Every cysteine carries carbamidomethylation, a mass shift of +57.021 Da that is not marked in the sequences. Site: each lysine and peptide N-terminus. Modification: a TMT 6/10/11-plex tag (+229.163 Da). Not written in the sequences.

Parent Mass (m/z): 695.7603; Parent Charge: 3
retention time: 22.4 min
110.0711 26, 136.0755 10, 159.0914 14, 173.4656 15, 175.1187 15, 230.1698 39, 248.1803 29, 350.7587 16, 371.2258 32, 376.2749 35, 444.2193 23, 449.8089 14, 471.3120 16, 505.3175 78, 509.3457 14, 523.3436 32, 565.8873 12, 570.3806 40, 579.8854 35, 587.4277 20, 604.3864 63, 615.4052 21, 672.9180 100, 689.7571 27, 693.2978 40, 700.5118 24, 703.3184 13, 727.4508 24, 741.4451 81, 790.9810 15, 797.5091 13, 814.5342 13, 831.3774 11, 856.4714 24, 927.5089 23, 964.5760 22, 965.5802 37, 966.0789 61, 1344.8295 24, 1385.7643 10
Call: KIPTFLADHVEK (99%)
Mods: only the fixed ones; Chemical formula: C89[13C]12H164N19[15N]3O24; Mass error: -0.6 ppm; Backbone bonds with an ion: 10 of 11; Protein match: Acetyl-CoA hydrolase (CTHT_0015140, G0S1X1); Organism: Chaetomium thermophilum
Fragment matches: 110.0711 [imm. H]; 230.1698 [tag ion]; 350.7587 [b2(2+)]; 371.2258 [y4(2+)]; 376.2749 [y1]; 449.8089 [b4(2+)]; 505.3175 [y2]; 523.3436 [b5(2+)]; 579.8854 [b6(2+)]; 587.4277 [b1]; 604.3864 [y3]; 615.4052 [b7(2+)]; 672.9180 [b8(2+)]; 689.7571 [prec-H2O(3+)]; 700.5118 [b2]; 741.4451 [y4]; 790.9810 [b10(2+)]; 856.4714 [y5]; 927.5089 [y6]; 1344.8295 [b8]; 1385.7643 [y10]

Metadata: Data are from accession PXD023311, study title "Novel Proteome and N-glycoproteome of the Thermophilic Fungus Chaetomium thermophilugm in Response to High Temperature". Taxon: Thermochaetoides thermophila. Sample conditions: strain: CGMCC 3.17990; material: mycelium; medium: CCM medium; time: 3 days growth; temperature: 30, 50 and 55 °C mixed in one TMT set; fraction: 15. The proteins underwent trypsin digestion. Fragmentation: HCD; instrument: Q Exactive Plus.